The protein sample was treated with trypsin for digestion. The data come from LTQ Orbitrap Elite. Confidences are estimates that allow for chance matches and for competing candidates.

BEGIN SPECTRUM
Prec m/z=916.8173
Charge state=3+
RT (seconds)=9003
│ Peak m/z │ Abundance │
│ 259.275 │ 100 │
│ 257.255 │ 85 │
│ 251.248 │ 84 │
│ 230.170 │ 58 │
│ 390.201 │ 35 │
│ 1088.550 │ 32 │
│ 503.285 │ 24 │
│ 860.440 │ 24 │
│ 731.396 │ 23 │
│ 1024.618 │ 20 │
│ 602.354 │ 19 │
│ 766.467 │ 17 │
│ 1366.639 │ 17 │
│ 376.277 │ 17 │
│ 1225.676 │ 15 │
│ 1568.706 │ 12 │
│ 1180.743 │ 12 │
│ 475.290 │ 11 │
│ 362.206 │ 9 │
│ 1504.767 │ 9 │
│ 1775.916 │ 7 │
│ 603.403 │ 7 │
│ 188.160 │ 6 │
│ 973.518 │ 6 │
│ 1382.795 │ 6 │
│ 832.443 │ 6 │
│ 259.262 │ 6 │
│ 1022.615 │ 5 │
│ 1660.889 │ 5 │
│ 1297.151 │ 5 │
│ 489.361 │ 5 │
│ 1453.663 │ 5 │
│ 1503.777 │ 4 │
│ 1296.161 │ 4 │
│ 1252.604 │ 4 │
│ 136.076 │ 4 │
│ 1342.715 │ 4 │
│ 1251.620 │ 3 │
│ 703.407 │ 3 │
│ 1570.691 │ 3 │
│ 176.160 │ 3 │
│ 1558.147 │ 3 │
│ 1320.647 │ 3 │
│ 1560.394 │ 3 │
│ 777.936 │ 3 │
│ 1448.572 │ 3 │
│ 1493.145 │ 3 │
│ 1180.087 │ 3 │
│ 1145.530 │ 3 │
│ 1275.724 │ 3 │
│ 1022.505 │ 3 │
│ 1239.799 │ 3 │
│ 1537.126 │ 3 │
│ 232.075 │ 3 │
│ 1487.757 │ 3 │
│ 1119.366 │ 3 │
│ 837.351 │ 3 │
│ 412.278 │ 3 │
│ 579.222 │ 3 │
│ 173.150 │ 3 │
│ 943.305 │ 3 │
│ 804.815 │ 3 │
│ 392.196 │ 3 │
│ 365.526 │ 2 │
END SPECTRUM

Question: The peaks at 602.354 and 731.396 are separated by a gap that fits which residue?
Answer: The gap comes to 129.042. The residue that fits is glutamate (E), residue mass 129.043.

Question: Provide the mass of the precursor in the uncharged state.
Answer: The expression (m/z − 1.00728) × 3 evaluates to 2747.430 Da.

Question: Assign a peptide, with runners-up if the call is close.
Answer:
1) [TMT6plex]-C[Carbamidomethyl]IVEELDYDSDGK[TMT6plex]YNLK[TMT6plex] (99%)

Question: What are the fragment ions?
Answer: 376.277 y1 +K[TMT6plex], 489.361 y2 +L, 603.403 y3 +N, 766.467 y4 +Y, 1180.743 y6 +GK[TMT6plex], 1382.795 y8 +SD, 1660.889 y10 +YD, 1775.916 y11 +D, 390.201 b1 +[TMT6plex]-C[Carbamidomethyl], 503.285 b2 +I, 602.354 b3 +V, 731.396 b4 +E, 860.440 b5 +E, 973.518 b6 +L, 1088.550 b7 +D, 1251.620 b8 +Y, 1366.639 b9 +D, 1453.663 b10 +S, 1568.706 b11 +D, 362.206 a1, 475.290 a2, 832.443 a5, 136.076 immonium Y, 230.170 whole tag

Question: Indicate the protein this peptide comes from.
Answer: Calcium kinase dependent protein (AM593_00228, A0A3R5UB71), residues 72 to 88.

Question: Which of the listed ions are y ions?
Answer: y1, y2, y3, y4, y6, y8, y10 and y11.

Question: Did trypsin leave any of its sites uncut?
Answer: Total missed: 1 (after K13).

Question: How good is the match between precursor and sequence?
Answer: The m/z should be 916.8172 in theory, so the error is +0.2 ppm.